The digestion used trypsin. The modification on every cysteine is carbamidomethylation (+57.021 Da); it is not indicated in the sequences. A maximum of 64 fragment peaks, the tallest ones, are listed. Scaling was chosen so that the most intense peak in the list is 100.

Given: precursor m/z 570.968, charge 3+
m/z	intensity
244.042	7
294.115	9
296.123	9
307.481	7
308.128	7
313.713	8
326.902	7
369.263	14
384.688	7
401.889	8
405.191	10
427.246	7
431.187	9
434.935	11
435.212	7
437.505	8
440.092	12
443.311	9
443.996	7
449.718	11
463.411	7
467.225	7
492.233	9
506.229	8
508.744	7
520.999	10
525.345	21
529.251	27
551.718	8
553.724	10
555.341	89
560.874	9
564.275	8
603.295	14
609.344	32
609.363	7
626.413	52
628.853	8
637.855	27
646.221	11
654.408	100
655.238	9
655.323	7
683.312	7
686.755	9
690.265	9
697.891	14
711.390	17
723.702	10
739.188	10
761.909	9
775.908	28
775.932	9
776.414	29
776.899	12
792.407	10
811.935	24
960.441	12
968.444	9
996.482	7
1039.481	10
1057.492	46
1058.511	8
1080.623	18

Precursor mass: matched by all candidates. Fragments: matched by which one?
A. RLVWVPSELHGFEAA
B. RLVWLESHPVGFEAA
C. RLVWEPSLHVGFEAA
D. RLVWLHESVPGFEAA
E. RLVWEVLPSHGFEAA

A fits best. Matches among the b and y ions: 11 for A, 6 for B, 6 for C, 6 for D and 7 for E.

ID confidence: 0.99
What each peak is: b3 = 369.263, internal SELH = 467.225, y10++ = 529.251, b4 = 555.341, internal PSELH = 564.275, b10++ = 609.344, a5 = 626.413, b11-H2O++ = 628.853, b11++ = 637.855, b5 = 654.408, b12++ = 711.390, b13++ = 775.908, b13++ isotope = 776.414, y9 = 960.441, y10-H2O = 1039.481, y10 = 1057.492, b9 = 1080.623